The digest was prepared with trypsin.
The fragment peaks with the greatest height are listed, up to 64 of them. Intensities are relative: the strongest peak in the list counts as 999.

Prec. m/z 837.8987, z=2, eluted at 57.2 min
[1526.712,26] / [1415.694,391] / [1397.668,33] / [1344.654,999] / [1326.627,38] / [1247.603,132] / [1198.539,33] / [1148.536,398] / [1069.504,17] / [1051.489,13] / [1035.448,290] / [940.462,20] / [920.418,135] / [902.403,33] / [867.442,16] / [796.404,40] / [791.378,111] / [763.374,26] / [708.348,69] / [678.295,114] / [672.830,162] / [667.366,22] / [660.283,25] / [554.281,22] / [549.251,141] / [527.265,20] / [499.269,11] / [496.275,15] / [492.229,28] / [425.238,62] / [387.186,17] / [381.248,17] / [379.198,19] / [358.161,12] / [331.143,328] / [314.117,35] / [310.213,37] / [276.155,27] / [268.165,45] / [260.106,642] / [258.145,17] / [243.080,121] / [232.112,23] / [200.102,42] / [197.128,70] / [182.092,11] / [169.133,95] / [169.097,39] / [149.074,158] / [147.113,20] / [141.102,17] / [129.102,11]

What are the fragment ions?
147.11 -> y1 +K | 276.16 -> y2 +E | 492.23 -> y4 +SE | 549.25 -> y5 +G | 678.30 -> y6 +E | 791.38 -> y7 +L | 920.42 -> y8 +E | 1035.45 -> y9 +D | 1148.54 -> y10 +L | 1247.60 -> y11 +V | 1344.65 -> y12 +P | 672.83 -> y12++ | 1415.69 -> y13 +A | 708.35 -> y13++ | 260.11 -> b2 +MQ | 331.14 -> b3 +A | 527.27 -> b5 +PV | 129.10 -> y1-H2O | 258.15 -> y2-H2O | 387.19 -> y3-H2O | 660.28 -> y6-H2O | 902.40 -> y8-H2O | 1397.67 -> y13-H2O | 1526.71 -> y14-NH3 | 763.37 -> y14-H2O++ | 243.08 -> b2-NH3 | 314.12 -> b3-NH3 | 232.11 -> a2 | 499.27 -> a5 | 141.10 -> internal-AP-CO | 169.10 -> internal-AP | 169.13 -> internal-PV-CO | 197.13 -> internal-PV | 200.10 -> internal-QA | 268.17 -> internal-APV | 310.21 -> internal-PVL | 358.16 -> internal-LDE | 381.25 -> internal-APVL | 425.24 -> internal-PVLD | 554.28 -> internal-PVLDE | 667.37 -> internal-PVLDEL

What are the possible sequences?
  MQAPVLDELEGSEEK	very strong

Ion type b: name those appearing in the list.
b2, b3 and b5.

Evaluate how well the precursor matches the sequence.
+0.6 ppm, based on a calculated m/z of 837.8982.

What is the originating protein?
ribonuclease Z (SMACR_05302, A0A8S9A0I5), residues 1044 to 1058.